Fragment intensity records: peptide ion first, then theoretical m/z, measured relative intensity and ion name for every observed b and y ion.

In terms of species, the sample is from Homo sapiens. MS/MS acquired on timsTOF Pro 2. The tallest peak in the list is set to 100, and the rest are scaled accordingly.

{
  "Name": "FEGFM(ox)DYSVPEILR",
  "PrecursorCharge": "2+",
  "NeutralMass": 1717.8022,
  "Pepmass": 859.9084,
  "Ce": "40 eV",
  "ms2": {"277.118": [57, "b2"], "288.203": [23, "y2"], "334.140": [34, "b3"], "627.382": [100, "y5"], "628.244": [31, "b5"], "726.451": [30, "y6"], "743.271": [34, "b6"], "813.483": [40, "y7"], "976.546": [18, "y8"], "993.366": [32, "b8"], "1091.573": [31, "y9"], "1238.609": [20, "y10"]}
}

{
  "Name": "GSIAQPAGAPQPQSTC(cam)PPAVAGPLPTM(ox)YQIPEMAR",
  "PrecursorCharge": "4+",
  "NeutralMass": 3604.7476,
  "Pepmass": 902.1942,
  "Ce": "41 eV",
  "ms2": {"246.156": [54, "y2"], "329.182": [72, "b4"], "457.241": [54, "b5"], "504.253": [58, "y8++"], "554.293": [50, "b6"], "603.292": [100, "y5"], "676.820": [54, "y11++"], "682.352": [54, "b8"], "716.376": [47, "y6"], "733.363": [44, "y12++"], "753.389": [27, "b9"], "810.400": [65, "y14++"], "844.435": [52, "y7"], "845.918": [74, "y15++"], "895.452": [17, "y16++"], "978.500": [27, "b11"], "979.497": [94, "y18++"], "1007.498": [51, "y8"], "1028.024": [38, "y19++"], "1255.581": [68, "y10"], "1391.691": [30, "b15"]}
}

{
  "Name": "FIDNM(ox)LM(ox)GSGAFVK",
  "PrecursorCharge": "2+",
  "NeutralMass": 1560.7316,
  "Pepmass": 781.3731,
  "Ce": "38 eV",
  "ms2": {"261.160": [100, "b2"], "393.250": [90, "y3"], "521.308": [51, "y5"], "665.362": [82, "y7"], "812.397": [85, "y8"], "1072.517": [77, "y10"], "1169.497": [43, "b11"], "1186.559": [85, "y11"]}
}

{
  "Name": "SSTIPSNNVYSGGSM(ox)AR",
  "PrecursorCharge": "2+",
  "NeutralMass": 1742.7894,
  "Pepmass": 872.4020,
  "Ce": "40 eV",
  "ms2": {"246.156": [49, "y2"], "276.119": [49, "b3"], "389.203": [71, "b4"], "486.256": [46, "b5"], "537.245": [100, "y5"], "594.266": [54, "y6"], "681.298": [65, "y7"], "844.362": [50, "y8"], "900.442": [46, "b9"], "943.430": [52, "y9"], "1171.516": [44, "y11"], "1355.601": [37, "y13"], "1569.685": [68, "b16"]}
}

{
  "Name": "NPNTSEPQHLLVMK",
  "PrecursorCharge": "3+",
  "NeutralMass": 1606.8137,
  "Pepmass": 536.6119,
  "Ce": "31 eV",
  "ms2": {"278.153": [93, "y2"], "326.146": [60, "b3"], "370.728": [54, "y6++"], "377.222": [80, "y3"], "434.757": [100, "y7++"], "483.284": [75, "y8++"], "490.306": [45, "y4"], "503.223": [48, "b9++"], "547.805": [60, "y9++"], "591.321": [52, "y10++"], "603.390": [93, "y5"], "616.307": [67, "b11++"], "641.845": [48, "y11++"], "643.268": [60, "b6"], "665.841": [43, "b12++"], "698.866": [54, "y12++"], "731.361": [62, "b13++"], "740.321": [55, "b7"], "740.449": [65, "y6"], "747.393": [55, "y13++"], "868.380": [18, "b8"], "868.507": [32, "y7"], "965.560": [36, "y8"], "1181.635": [37, "y10"]}
}

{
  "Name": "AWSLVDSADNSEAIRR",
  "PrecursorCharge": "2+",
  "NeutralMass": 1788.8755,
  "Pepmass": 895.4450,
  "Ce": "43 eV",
  "ms2": {"258.124": [78, "b2"], "345.156": [60, "b3"], "458.240": [100, "b4"], "515.341": [33, "y4"], "557.308": [71, "b5"], "672.335": [74, "b6"], "845.459": [58, "y7"]}
}

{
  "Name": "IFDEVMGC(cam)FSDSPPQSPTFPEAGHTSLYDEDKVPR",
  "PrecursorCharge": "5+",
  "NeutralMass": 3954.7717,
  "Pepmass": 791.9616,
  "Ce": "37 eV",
  "ms2": {"261.160": [43, "b2"], "272.172": [73, "y2"], "372.206": [97, "y6++"], "376.187": [56, "b3"], "499.335": [48, "y4"], "505.229": [57, "b4"], "511.251": [100, "y8++"], "604.298": [76, "b5"], "730.362": [70, "y12++"], "735.338": [63, "b6"], "743.405": [57, "y6"], "792.360": [61, "b7"], "794.392": [94, "y14++"], "858.432": [63, "y7"], "858.913": [59, "y15++"], "907.439": [81, "y16++"], "952.390": [60, "b8"], "980.974": [83, "y17++"], "1021.495": [56, "y8"], "1080.024": [33, "y19++"], "1123.540": [49, "y20++"]}
}